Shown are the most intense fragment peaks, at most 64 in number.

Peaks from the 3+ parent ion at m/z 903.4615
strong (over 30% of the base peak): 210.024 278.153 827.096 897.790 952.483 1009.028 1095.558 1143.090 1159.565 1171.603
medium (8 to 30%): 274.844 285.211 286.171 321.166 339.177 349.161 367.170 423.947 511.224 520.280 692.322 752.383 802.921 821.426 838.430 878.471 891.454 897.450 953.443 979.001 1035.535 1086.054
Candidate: AGTHGSQLSNPRSPLTAEVLGDELMK
ID confidence: 0.99
Chemical formula: C114H190N34O40S | Precursor error: +1.0 ppm | Intensity explained: 74% | Cleavages seen: 13 of 25 | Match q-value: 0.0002
Assigned peaks: y2 (278.153), a4 (339.177), b4-18 (349.161), b4 (367.170), b6 (511.224), y4 (520.280), y6 (692.322), b8 (752.383), b16(2+) (802.921), y15-17(2+) (821.426), b17(2+) (838.430), y16(2+) (878.471), parent-18(3+) (897.450), parent-17(3+) (897.790), b19(2+) (952.483), b10 (953.443), y18(2+) (979.001), b20(2+) (1009.028), y19(2+) (1035.535), b22-18(2+) (1086.054), y21(2+) (1143.090), b23(2+) (1159.565), y22(2+) (1171.603)

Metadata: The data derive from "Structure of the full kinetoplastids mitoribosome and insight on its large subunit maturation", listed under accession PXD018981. The study's record names Leishmania tarentolae and Trypanosoma cruzi cruzi. Proteins precipitated in cold ammonium acetate/methanol, digested with trypsin, analysed by nanoLC-MS/MS on a Q Exactive Plus with EASY-nanoLC 1000, label-free. enzyme=trypsin.